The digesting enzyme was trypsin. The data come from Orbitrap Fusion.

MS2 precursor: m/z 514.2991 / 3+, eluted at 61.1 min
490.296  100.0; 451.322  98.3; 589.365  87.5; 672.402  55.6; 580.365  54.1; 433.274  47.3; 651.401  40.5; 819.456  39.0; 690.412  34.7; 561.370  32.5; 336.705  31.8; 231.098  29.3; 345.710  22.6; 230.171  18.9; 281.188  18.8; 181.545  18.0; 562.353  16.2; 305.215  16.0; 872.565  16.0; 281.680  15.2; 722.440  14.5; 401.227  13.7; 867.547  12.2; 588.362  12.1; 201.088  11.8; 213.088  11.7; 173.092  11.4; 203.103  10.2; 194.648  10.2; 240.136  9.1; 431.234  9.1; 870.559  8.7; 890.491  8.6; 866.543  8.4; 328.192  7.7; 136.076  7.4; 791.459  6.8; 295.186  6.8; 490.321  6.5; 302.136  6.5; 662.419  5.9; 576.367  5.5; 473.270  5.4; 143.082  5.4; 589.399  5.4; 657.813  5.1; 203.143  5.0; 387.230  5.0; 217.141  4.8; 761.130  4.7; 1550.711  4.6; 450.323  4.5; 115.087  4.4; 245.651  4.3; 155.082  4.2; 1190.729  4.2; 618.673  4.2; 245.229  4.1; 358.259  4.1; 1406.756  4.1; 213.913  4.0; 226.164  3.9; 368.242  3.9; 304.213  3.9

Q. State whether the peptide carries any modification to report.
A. Yes, as follows: a TMTpro tag on the N-terminus and a TMTpro tag on K9.

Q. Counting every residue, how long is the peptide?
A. It has 9 residues.

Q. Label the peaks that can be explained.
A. 451.32 = y1 | 226.16 = y1^2+ | 580.37 = y2 | 651.40 = y3 | 722.44 = y4 | 433.27 = b1 | 490.30 = b2 | 589.37 = b3 | 690.41 = b4 | 819.46 = b5 | 890.49 = b6 | 562.35 = y2-18 | 281.68 = y2-18^2+ | 473.27 = b2-17 | 672.40 = b4-18 | 561.37 = a3 | 662.42 = a4 | 791.46 = a5 | 115.09 = internal AA-28 | 143.08 = internal AA | 173.09 = internal EA-28 | 201.09 = internal EA | 203.10 = internal TE-28 | 213.09 = internal TE-18 | 231.10 = internal TE | 302.14 = internal TEA | 305.22 = cleaved tag

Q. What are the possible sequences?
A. (+304.21)-QGVTEAAEK(+304.21) 99%